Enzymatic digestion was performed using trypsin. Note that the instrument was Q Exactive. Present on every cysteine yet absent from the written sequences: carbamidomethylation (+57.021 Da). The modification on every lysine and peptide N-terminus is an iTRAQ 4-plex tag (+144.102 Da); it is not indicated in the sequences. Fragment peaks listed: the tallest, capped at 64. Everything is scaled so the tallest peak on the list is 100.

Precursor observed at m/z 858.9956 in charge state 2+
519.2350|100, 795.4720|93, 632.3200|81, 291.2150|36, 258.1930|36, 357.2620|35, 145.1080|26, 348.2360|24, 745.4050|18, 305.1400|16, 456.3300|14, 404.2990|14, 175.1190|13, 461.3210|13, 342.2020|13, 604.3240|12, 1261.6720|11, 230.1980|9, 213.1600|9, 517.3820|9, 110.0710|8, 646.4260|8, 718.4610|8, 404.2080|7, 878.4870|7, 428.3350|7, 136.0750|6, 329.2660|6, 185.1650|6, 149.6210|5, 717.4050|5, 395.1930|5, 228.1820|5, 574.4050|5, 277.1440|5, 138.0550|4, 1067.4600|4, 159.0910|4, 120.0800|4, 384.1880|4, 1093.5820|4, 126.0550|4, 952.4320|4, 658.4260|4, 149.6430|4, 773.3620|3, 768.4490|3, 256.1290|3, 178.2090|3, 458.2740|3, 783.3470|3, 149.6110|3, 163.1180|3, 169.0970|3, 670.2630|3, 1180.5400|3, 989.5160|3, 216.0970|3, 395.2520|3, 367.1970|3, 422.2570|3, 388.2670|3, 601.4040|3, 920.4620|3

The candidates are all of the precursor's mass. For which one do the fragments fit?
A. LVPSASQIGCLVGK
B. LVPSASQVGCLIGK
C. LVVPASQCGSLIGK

Answer: C

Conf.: 99%
Peak identities:
145.1080 → tag ion
230.1980 → a1
256.1290 → internal PAS
258.1930 → b1
291.2150 → y1
329.2660 → a2
348.2360 → y2
357.2620 → b2
384.1880 → internal PASQ
428.3350 → a3
456.3300 → b3
461.3210 → y3
574.4050 → y4
718.4610 → y6
878.4870 → y7
989.5160 → y8-NH3
1093.5820 → y9
1261.6720 → y11